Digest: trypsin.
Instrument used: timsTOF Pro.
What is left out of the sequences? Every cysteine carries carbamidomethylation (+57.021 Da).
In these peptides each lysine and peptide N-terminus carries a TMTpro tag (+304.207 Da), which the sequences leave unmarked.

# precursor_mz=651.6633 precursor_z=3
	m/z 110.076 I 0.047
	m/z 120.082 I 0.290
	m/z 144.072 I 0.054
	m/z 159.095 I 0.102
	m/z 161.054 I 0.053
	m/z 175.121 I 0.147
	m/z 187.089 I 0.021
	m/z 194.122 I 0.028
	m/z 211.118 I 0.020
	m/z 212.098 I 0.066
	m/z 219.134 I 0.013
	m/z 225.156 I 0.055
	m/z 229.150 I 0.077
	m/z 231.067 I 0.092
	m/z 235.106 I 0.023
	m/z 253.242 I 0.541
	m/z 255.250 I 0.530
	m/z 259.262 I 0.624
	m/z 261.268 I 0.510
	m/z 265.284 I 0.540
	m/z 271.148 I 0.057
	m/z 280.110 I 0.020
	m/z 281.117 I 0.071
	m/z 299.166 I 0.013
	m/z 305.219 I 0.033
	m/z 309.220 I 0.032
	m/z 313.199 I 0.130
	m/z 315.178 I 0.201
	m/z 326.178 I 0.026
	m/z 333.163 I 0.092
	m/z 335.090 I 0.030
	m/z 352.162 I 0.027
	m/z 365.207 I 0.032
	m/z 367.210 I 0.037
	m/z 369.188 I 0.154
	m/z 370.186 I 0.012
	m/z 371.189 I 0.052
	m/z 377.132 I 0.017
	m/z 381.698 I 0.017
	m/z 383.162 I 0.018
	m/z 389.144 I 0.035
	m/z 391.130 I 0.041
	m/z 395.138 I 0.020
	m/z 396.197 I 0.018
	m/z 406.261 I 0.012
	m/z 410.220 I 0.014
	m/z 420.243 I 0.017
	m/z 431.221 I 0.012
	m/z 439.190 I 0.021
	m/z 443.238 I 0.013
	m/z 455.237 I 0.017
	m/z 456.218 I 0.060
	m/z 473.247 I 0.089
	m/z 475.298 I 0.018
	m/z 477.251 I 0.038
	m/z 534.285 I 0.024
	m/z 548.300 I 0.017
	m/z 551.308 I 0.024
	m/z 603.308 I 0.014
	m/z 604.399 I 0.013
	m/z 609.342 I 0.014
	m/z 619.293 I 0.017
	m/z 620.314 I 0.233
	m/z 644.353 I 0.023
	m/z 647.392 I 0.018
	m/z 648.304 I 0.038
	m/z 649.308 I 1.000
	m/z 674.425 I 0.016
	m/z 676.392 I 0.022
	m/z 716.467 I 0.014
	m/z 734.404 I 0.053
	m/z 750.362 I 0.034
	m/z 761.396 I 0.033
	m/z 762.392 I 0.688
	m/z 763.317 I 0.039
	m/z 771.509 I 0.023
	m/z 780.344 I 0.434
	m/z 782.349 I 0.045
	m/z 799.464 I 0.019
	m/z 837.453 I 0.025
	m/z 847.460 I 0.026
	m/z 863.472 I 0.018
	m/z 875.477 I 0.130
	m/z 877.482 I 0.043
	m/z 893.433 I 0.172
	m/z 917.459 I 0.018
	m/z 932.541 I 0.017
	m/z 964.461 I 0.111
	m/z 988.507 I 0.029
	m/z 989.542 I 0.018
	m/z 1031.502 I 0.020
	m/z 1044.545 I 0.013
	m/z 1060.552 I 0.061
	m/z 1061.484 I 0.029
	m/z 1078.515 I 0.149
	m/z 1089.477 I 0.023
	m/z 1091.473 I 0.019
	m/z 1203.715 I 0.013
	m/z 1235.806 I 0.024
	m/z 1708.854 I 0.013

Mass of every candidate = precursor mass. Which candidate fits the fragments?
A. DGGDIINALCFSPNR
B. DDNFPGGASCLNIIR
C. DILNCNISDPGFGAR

It's A: DGGDIINALCFSPNR.

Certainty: 99%
Ions assigned:
y1 +R	175.121
y4 +SPN	473.247
y5 +F	620.314
y6 +C	780.344
y7 +L	893.433
y8 +A	964.461
y9 +N	1078.515
b1 +D	420.243
b3 +GG	534.285
b4 +D	649.308
b5 +I	762.392
b6 +I	875.477
b7 +N	989.542
b8 +A	1060.552
y3-NH3	369.188
y4-H2O	455.237
y4-NH3	456.218
y6-NH3	763.317
y9-NH3	1061.484
a5	734.404
int FS	235.106
int CFS	395.138
F immonium	120.082